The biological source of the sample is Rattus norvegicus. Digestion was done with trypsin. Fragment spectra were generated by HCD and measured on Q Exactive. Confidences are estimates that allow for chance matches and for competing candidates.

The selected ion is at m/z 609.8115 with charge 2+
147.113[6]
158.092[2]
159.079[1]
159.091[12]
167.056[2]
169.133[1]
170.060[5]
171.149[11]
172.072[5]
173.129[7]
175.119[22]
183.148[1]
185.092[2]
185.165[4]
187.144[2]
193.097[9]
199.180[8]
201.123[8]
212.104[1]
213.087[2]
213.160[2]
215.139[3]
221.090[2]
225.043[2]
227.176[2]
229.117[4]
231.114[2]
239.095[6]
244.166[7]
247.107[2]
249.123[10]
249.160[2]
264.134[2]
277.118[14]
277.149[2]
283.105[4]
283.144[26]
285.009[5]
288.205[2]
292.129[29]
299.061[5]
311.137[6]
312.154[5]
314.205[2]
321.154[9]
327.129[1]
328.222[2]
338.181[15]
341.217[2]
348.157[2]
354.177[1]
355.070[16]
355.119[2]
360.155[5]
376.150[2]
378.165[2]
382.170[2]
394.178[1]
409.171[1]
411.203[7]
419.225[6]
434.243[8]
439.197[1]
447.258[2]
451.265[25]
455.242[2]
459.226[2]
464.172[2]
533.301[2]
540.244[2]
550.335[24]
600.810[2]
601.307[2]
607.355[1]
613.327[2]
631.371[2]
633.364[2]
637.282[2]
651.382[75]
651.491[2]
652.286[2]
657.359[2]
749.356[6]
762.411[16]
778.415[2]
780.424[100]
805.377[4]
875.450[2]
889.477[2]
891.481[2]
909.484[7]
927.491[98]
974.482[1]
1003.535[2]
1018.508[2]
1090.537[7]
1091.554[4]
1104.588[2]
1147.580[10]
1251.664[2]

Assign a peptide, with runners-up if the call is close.
AGYFETVLYR, probability 0.99

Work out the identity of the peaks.
158.092	y1-NH3
173.129	internal TV-CO
175.119	y1
185.165	internal VL-CO
193.097	internal GY-CO
201.123	internal TV
213.160	internal VL
221.090	internal GY
249.123	internal FE-CO
264.134	a3
277.118	internal FE
283.144	internal YF-CO
292.129	b3
311.137	internal YF
314.205	internal TVL
321.154	y2-NH3
338.181	y2
360.155	internal FET-H2O
378.165	internal FET
411.203	a4
434.243	y3-NH3
439.197	b4
451.265	y3
455.242	y7-H2O++
550.335	y4
600.810	precursor-H2O++
601.307	precursor-H2O++ isotope
633.364	y5-H2O
651.382	y5
762.411	y6-H2O
780.424	y6
909.484	y7-H2O
927.491	y7
1147.580	y9

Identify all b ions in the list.
b3 and b4.